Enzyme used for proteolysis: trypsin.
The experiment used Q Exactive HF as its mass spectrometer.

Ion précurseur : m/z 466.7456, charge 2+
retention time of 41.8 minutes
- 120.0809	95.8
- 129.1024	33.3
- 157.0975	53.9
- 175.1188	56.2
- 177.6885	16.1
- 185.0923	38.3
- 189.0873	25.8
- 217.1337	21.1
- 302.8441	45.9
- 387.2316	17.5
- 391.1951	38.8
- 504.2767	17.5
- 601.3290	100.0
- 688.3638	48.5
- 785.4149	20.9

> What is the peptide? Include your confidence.
FPSPLTDR
Chance of being right: 99%

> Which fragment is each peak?
120.08: F immonium, 157.10: internal PS-CO, 175.12: y(1), 185.09: internal PS, 217.13: a(2), 391.20: y(3), 504.28: y(4), 601.33: y(5), 688.36: y(6), 785.41: y(7)

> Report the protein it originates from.
Probable glucan 1,3-beta-glucosidase A (exgA, Q4WK60, Aspergillus fumigatus), residues 402 to 409 (shared; other genes: 4).

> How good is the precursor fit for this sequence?
The calculated m/z equals 466.7454; accordingly, the error equals +0.3 ppm.